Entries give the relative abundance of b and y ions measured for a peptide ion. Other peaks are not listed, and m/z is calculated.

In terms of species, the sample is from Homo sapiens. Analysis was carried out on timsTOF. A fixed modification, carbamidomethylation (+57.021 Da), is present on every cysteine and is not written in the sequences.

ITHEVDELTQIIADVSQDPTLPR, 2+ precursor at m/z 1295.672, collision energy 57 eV
272.172=49 <y2>
352.198=65 <b3>
385.256=92 <y3>
481.241=66 <b4>
580.309=53 <b5>
583.356=79 <y5>
695.336=36 <b6>
824.378=26 <b7>
826.442=100 <y7>
913.474=34 <y8>
937.463=73 <b8>
1012.542=64 <y9>
1127.569=62 <y10>
1166.569=43 <b10>
1198.606=66 <y11>
1311.690=34 <y12>

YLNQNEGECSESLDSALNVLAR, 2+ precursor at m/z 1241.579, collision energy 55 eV
359.240=94 <y3>
391.198=90 <b3>
572.352=100 <y5>
633.299=58 <b5>
685.436=52 <y6>
756.473=66 <y7>
762.342=40 <b6>
819.363=40 <b7>
843.505=29 <y8>
1071.616=71 <y10>
1195.468=96 <b10>
1287.690=77 <y12>

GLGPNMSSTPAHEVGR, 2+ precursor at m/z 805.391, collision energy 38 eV
460.251=77 <y4>
570.270=42 <b6>
597.310=72 <y5>
765.400=100 <y7>
845.382=42 <b9>
953.480=75 <y9>
1013.472=68 <b11>
1040.512=71 <y10>
1279.574=75 <b13>
1285.595=55 <y12>

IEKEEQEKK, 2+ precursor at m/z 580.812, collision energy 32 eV
275.208=100 <y2>
371.229=88 <b3>
500.271=76 <b4>
629.314=40 <b5>
790.394=89 <y6>
918.489=71 <y7>
1014.510=60 <b8>
1047.532=80 <y8>